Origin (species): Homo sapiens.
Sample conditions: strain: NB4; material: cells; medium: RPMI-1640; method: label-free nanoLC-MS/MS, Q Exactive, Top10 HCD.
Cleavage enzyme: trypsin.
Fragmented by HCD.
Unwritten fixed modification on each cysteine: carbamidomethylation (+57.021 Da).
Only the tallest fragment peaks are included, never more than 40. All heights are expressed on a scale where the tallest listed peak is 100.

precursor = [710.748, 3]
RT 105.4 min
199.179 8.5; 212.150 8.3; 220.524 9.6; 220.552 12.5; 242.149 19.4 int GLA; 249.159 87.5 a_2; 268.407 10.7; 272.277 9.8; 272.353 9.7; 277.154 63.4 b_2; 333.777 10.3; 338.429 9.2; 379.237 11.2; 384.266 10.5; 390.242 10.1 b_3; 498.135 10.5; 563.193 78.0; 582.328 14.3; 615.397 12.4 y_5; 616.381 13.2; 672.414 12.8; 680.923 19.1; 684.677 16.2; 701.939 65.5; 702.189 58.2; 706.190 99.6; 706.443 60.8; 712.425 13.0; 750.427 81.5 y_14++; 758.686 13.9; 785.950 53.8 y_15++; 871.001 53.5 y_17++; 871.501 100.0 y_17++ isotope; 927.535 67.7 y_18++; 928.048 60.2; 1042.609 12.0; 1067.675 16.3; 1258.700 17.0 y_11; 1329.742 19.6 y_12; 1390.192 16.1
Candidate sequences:
1) LYIGLAGLATDVQTVAQRLK | 90%
Mods: none
Formula: C96H164N26O28
Monoisotopic mass: 2129.2208 Da
Intensity explained: 46%
Backbone bonds with an ion: 7 of 19
Source protein: Proteasome subunit beta type-3 (PSMB3, P49720)
Position in protein: 49-68
Order not shown by the fragments: L1-Y2, G4-L5, G7-L8, T10-V15, A16-K20